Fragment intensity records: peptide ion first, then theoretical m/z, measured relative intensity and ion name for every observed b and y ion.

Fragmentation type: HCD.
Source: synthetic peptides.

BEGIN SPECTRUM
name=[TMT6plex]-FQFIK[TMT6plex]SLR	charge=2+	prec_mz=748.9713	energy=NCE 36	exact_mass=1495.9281
#Ion m/z  Relative %  ion
175.119  100  y1
288.203  16  y2
375.235  15  y3
377.239  76  b1
505.297  57  b2
560.856  14  y7 2+
561.857  17  b5 2+
605.373  30  b6 2+
652.366  42  b3
661.915  47  b7 2+
732.493  27  y4
765.450  33  b4
845.577  28  y5
992.645  55  y6
1120.704  97  y7
1122.708  25  b5
1209.740  25  b6
END SPECTRUM

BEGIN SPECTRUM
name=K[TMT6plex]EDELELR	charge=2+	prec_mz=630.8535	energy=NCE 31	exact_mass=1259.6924
#Ion m/z  Relative %  ion
175.119  35  y1
288.203  76  y2
422.734  5  b5 2+
487.308  7  b2
530.330  29  y4
602.335  65  b3
659.372  54  y5
731.377  29  b4
774.399  7  y6
844.461  13  b5
973.504  100  b6
1086.588  21  b7
END SPECTRUM

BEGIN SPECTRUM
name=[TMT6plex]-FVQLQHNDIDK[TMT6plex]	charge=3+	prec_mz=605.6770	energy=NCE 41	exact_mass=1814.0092
#Ion m/z  Relative %  ion
376.276  50  y1
377.239  32  b1
476.307  48  b2
485.761  4  y6 2+
491.303  28  y2
491.787  3  b6 2+
548.809  3  b7 2+
604.366  100  b3
606.322  5  b8 2+
717.450  35  b4
719.414  17  y4
833.457  19  y5
845.508  24  b5
970.516  4  y6
END SPECTRUM

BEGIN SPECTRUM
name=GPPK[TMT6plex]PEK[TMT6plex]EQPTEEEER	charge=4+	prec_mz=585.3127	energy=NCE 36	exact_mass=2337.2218
#Ion m/z  Relative %  ion
155.081  28  b2
175.119  14  y1
252.134  7  b3
304.162  13  y2
305.200  12  b4 2+
353.726  1  b5 2+
433.204  3  y3
445.199  7  y7 2+
483.954  6  b9 3+
516.305  4  b10 3+
562.247  5  y4
596.876  3  b7 2+
609.392  11  b4
661.398  2  b8 2+
691.289  7  y5
696.372  9  y13 3+
725.427  9  b9 2+
728.723  75  y14 3+
752.378  10  y10 2+
792.337  9  y6
816.899  6  y11 2+
865.426  100  y12 2+
889.390  36  y7
1017.448  3  y8
1146.491  3  y9
END SPECTRUM

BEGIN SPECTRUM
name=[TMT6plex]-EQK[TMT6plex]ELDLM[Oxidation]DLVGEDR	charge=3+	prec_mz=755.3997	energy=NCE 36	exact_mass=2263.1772
#Ion m/z  Relative %  ion
175.119  49  y1
290.146  28  y2
359.213  13  b1
422.768  6  b3 2+
476.210  11  y4
487.290  28  b4 2+
543.832  13  b5 2+
575.278  6  y5
601.345  100  b6 2+
657.887  17  b7 2+
688.362  43  y6
731.405  2  b8 2+
788.918  19  b9 2+
803.389  11  y7
845.460  4  b10 2+
894.995  2  b11 2+
973.572  2  b4
1045.540  11  b14 2+
1063.509  4  y9
1201.683  4  b6
END SPECTRUM

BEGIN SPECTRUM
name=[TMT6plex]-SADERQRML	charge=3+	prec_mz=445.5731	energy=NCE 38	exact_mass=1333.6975
#Ion m/z  Relative %  ion
132.102  5  y1
263.142  3  y2
317.202  9  b1
352.205  11  y5 2+
388.239  16  b2
394.709  4  b5 2+
416.727  80  y6 2+
419.243  4  y3
458.738  3  b6 2+
503.266  100  b3
509.759  1  y8 2+
547.302  11  y4
632.309  4  b4
END SPECTRUM

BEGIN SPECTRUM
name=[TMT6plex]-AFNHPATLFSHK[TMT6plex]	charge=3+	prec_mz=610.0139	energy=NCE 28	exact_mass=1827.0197
#Ion m/z  Relative %  ion
257.171  12  y2 2+
300.687  13  y3 2+
301.207  2  b1
350.192  28  b4 2+
374.221  12  y4 2+
376.276  42  y1
398.719  8  b5 2+
430.763  7  y5 2+
434.237  52  b6 2+
448.276  3  b2
481.287  11  y6 2+
484.761  44  b7 2+
513.335  49  y2
541.303  34  b8 2+
562.319  24  b3
565.332  100  y8 2+
600.367  74  y3
614.837  32  b9 2+
633.861  3  y9 2+
658.353  19  b10 2+
699.378  74  b4
726.883  5  b11 2+
747.435  57  y4
764.417  2  y11 2+
860.519  17  y5
867.467  3  b6
961.567  21  y6
1032.604  4  y7
1081.599  2  b8
1129.657  7  y8
1228.668  2  b9
1315.700  2  b10
END SPECTRUM